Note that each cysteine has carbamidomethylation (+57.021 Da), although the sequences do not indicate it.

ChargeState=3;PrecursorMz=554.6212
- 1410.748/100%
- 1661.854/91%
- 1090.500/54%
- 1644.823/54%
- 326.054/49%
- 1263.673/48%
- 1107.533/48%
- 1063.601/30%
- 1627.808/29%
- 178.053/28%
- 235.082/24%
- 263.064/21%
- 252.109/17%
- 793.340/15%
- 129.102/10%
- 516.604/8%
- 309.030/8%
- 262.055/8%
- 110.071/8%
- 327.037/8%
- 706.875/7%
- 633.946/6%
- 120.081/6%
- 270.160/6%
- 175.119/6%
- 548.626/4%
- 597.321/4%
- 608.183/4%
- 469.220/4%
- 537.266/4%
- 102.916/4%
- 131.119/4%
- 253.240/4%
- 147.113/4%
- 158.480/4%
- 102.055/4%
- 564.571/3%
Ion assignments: 175.119 y1 | 1063.601 y10 | 1263.673 y12 | 1410.748 y13 | 516.604 y14^3+ | 252.109 b2 | 235.082 b2-17 | 1661.854 p | 102.055 imm E | 110.071 imm H | 120.081 imm F
What it could be: {"NHFAEPAAREPVAPR": "90%"}
Modifications: none
Calculated mass: 1660.8434 Da
Explained intensity: 46%
Backbone bonds with an ion: 5 of 14
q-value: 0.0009

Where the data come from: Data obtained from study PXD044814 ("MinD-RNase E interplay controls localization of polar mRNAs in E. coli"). Sampled organism(s): Escherichia coli. Recorded for this sample: strain: chi1488 (minicell-producing); material: minicells (cell poles); extract: anti-GFP pull-down of MS2-GFP-bound RNA, on-bead tryptic digest. Protease for the digest: trypsin. These spectra were measured on Q Exactive Plus. These are deconvoluted peaks, so an ion of higher charge, the precursor included, can appear at its 1+ m/z.